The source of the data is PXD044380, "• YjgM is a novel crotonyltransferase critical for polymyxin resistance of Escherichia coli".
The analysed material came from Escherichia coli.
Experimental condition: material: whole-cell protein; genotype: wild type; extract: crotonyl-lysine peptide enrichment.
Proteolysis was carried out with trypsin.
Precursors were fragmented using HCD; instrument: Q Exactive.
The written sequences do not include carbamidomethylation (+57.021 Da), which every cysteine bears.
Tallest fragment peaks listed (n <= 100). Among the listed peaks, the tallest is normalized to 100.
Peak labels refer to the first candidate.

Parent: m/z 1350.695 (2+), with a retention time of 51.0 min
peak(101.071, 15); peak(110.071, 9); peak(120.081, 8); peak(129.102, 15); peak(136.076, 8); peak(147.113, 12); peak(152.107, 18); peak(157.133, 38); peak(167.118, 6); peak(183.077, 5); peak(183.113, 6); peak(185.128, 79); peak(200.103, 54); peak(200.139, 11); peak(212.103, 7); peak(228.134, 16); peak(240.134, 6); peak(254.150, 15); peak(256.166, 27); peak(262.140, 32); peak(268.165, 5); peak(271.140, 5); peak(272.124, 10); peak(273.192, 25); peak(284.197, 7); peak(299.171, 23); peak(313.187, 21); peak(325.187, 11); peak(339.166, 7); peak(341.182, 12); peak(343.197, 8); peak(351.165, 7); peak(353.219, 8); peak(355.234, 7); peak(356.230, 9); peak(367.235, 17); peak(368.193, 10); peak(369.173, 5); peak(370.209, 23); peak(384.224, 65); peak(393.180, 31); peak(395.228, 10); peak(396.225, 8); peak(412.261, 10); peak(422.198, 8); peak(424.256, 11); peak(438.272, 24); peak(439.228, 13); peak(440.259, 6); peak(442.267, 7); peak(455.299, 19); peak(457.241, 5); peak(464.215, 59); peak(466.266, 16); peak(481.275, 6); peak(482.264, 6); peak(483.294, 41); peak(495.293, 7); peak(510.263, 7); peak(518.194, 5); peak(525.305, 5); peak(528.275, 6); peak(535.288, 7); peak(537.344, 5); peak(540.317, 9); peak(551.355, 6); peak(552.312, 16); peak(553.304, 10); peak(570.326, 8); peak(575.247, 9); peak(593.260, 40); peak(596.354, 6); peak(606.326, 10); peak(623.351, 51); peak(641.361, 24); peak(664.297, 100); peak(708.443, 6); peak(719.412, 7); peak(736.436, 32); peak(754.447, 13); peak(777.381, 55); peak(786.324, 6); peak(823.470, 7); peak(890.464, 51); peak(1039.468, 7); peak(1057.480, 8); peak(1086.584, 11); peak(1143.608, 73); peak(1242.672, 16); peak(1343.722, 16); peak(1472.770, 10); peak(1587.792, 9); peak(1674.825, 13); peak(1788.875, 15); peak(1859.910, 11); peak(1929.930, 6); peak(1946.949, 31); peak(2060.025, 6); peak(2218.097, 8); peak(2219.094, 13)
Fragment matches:
- 147.113: y1
- 262.140: y2
- 393.180: y3
- 464.215: y4
- 593.260: y5
- 664.297: y6
- 777.381: y7
- 890.464: y8
- 1086.584: y9
- 1143.608: y10
- 1242.672: y11
- 1343.722: y12
- 1472.770: y13
- 1587.792: y14
- 1674.825: y15
- 1788.875: y16
- 1859.910: y17
- 1946.949: y18
- 2060.025: y19
- 2218.097: y21
- 185.128: b2
- 256.166: b3
- 384.224: b4
- 483.294: b5
- 540.317: b6
- 641.361: b7
- 754.447: b8
- 129.102: y1-H2O
- 575.247: y5-H2O
- 167.118: b2-H2O
- 466.266: b5-NH3
- 623.351: b7-H2O
- 736.436: b8-H2O
- 823.470: b9-H2O
- 157.133: a2
- 356.230: a4
- 455.299: a5
- 200.103: internal AQ
- 200.139: internal QV-CO
- 228.134: internal QV
- 254.150: internal GK[+68.0262]
- 272.124: internal AEA
- 299.171: internal AQV
- 313.187: internal IAQ
- 353.219: internal VGK[+68.0262]
- 367.235: internal GK[+68.0262]L
- 101.071: immonium Q
- 2219.094: y21 isotope
Call: AIAQVGTISANSDETVGK[+68.0262]LIAEAMDK
Match confidence: 99%
Chemical formula: C115H194N30O42S
Monoisotopic mass: 2699.3688 Da
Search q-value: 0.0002
Source protein: Chaperonin GroEL (groEL, P0A6F7)
Protein positions: 143-168
Order not fixed by the main ion series: A1-I2